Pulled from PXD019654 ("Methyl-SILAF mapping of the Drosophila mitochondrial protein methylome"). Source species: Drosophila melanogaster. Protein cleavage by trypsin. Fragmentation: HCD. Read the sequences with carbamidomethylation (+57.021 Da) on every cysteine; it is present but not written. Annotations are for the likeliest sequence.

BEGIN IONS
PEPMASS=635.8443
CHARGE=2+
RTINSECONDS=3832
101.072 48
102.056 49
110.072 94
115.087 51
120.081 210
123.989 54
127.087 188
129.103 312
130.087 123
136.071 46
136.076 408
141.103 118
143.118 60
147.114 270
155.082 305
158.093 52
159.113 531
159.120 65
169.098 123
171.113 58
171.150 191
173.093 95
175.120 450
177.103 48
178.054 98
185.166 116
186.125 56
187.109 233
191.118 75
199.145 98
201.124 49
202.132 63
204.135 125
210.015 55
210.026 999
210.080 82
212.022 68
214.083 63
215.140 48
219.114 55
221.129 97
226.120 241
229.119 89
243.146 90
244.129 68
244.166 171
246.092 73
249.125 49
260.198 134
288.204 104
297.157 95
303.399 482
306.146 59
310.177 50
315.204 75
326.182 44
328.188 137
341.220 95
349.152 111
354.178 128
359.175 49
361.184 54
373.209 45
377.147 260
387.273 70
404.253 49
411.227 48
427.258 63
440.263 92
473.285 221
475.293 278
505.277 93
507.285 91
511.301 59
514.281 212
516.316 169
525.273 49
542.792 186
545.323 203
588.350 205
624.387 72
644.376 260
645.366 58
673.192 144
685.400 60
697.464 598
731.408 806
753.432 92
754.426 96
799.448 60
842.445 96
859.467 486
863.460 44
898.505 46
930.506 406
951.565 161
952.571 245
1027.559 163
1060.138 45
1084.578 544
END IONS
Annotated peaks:
mz,ion
101.07,immonium Q
102.06,immonium E
158.09,y1-NH3+
159.11,a2+
169.10,b2-H2O+
175.12,y1+
187.11,b2+
226.12,b3-H2O+
244.13,b3+
288.20,y2+
297.16,internal PAQ
354.18,internal GPAQ
387.27,y3+
505.28,y9-H2O++
514.28,y9++
516.32,y4+
542.79,y10++
644.38,y5+
731.41,y6+
842.45,y7-NH3+
859.47,y7+
930.51,y8+
1027.56,y9+
1084.58,y10+
Sequence: SVGPAQSQEVIR (very high, 99%)
Formula: C53H91N17O19
Share of listed intensity explained: 36%
Cleavages seen: 10 of 11
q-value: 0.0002
Precursor neutral mass: 1269.674 Da